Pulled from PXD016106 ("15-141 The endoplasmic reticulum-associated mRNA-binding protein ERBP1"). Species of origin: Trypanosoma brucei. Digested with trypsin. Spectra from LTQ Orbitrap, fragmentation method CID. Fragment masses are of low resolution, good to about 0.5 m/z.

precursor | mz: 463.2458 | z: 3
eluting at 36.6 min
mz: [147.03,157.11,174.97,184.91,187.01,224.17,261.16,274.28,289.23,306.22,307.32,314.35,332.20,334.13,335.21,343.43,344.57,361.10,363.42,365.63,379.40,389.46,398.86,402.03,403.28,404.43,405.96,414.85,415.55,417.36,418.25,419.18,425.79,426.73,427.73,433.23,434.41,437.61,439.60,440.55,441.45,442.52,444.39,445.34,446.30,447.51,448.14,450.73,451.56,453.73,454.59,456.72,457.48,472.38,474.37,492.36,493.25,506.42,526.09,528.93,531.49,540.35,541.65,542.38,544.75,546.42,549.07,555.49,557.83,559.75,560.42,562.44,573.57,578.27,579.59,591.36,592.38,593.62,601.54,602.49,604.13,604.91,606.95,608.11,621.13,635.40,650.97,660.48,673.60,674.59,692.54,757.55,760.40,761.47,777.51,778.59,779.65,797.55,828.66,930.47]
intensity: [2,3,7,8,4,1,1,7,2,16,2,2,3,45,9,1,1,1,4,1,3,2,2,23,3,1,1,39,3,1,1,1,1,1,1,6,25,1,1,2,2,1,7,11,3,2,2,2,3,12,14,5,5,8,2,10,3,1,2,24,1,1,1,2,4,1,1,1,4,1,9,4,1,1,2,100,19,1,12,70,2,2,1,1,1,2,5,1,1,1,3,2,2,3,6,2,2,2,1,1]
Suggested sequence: SPFLDAPEKEVR (0.99)
Modifications: none
Elemental formula: C62H98N16O20
Mass error: +0.9 ppm
Share of listed intensity explained: 37%
Order taken from the database: P7-E10, V11-R12
Fragment ions: 274.28 is y2 | 332.20 is b3 | 379.40 is y6^2 | 402.03 is y10^3 | 414.85 is y7^2 | 434.41 is y11^3 | 445.34 is b4 | 446.30 is b4+i | 472.38 is y8^2 | 528.93 is y9^2 | 557.83 is b10^2 | 560.42 is b5 | 602.49 is y10^2 | 650.97 is y11^2 | 757.55 is y6